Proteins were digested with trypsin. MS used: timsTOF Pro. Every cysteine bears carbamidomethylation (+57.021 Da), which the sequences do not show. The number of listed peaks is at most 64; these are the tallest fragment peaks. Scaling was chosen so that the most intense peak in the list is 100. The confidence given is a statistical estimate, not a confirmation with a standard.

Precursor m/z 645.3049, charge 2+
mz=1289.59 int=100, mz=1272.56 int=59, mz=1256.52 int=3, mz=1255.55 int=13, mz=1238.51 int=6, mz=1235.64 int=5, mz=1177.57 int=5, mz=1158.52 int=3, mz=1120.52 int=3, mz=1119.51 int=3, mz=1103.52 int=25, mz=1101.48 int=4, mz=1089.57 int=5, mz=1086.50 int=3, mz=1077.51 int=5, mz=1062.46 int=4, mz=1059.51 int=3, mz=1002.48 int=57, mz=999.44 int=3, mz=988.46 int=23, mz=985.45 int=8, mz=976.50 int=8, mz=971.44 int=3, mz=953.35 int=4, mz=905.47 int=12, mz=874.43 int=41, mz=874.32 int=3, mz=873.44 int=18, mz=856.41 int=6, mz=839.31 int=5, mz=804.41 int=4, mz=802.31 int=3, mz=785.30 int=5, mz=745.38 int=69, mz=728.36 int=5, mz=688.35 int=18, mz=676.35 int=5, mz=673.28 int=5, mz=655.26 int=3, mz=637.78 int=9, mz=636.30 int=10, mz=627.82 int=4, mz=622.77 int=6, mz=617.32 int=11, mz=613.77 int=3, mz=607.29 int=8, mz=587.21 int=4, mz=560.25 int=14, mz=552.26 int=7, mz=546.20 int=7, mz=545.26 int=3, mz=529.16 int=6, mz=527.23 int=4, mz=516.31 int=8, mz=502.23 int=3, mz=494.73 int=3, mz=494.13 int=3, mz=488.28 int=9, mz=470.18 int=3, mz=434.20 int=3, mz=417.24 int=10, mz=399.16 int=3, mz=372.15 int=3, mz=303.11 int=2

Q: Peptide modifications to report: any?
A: No, none.

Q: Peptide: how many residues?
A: Residue count: 10.

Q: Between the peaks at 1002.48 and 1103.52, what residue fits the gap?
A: Observed 101.04, residue mass 101.05, matched to threonine (T).

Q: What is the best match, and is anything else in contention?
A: WTEQQEALER
Confidence: 0.99

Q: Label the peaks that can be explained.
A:
mz,ion
417.24,y(3)
488.28,y(4)
617.32,y(5)
636.30,precursor-H2O^2
673.28,b(5)
728.36,y(6)-NH3
745.38,y(6)
785.30,b(6)-NH3
856.41,y(7)-NH3
873.44,y(7)
985.45,y(8)-NH3
1002.48,y(8)
1086.50,y(9)-NH3
1103.52,y(9)
1289.59,precursor
Likely interfering peptide: GNMNEGGDVLER/2 at m/z 645.78, with b(3) 303.11, y(4) 516.31, b(5) 546.20, y(6) 688.35, b(9) 874.32, y(9) 988.46